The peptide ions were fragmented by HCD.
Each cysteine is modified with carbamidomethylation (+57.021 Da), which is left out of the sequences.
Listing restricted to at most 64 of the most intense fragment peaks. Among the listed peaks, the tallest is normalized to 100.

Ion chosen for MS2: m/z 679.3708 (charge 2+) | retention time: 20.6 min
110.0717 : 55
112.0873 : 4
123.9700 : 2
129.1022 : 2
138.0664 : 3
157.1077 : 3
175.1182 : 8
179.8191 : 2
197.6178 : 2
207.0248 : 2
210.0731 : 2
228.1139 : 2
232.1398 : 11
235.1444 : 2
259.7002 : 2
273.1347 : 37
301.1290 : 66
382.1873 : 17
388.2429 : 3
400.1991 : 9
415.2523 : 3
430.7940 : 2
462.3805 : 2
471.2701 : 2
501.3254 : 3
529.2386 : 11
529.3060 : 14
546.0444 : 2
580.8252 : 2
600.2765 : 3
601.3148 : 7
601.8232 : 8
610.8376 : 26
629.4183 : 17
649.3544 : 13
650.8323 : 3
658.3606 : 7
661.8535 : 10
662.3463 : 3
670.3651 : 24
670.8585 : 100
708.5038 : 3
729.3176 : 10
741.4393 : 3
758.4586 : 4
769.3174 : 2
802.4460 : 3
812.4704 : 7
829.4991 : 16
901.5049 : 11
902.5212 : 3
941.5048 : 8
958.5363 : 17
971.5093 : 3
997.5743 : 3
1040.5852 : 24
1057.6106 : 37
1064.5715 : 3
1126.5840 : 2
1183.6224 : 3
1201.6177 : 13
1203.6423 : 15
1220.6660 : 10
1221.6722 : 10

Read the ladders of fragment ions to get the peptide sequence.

The precursor at m/z 679.3708, charge 2+, has a neutral mass of 1356.727 Da.

y ladder from the C-terminus, baseline water + proton = 19.018:
y1 175.1182: +156.1004 = R
y2 232.1398: +57.0216 = G
y3 388.2429: +156.1031 = R
y4 501.3254: +113.0825 = L/I
y5 629.4183: +128.0929 = K
y6 758.4586: +129.0403 = E
y7 829.4991: +71.0405 = A
y8 958.5363: +129.0372 = E
y9 1057.6106: +99.0743 = V
y10 1220.6660: +163.0554 = Y
Difference between MH+ and the last y ion: 137.07 = H

b ions in order from the N-terminus, measured from a proton (1.007):
b2 301.1290: +300.1217 = possibly H + Y, or N + W (order not shown)
b3 400.1991: +99.0701 = V
b4 529.2386: +129.0395 = E
b5 600.2765: +71.0379 = A
b6 729.3176: +129.0411 = E
b(n) 1126.5840: +397.2664 = an unresolved gap
b(n) 1183.6224: +57.0384 = G
End of the b ladder to MH+ - H2O: 156.10 = R

Result: HYVEAEKLRGR, 1356.726 Da (calculated). The masses do not tell L from I, so that choice is not read from the ladders.

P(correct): 99%
Peak assignments: prec-NH3^2+ 670.8585 | b_2 301.1290 | imm. H 110.0717 | a_2 273.1347 | y_9 1057.6106 | y_10^2+ 610.8376 | y_9-NH3 1040.5852 | prec-H2O^2+ 670.3651 | y_5 629.4183 | y_8 958.5363 | b_3-H2O 382.1873 | y_7 829.4991 | y_10-NH3 1203.6423 | y_9^2+ 529.3060 | b_4 529.2386 | y_2 232.1398 | b_6 729.3176 | y_10 isotope 1221.6722 | y_10 1220.6660 | b_3 400.1991 | y_1 175.1182 | y_8-NH3 941.5048 | y_7-NH3 812.4704 | imm. R-NH3 112.0873 | y_6 758.4586 | y_1-H2O 157.1077 | y_7^2+ 415.2523 | b_10 1183.6224 | b_5 600.2765 | y_6-NH3 741.4393 | y_3 388.2429 | y_4 501.3254 | b_9 1126.5840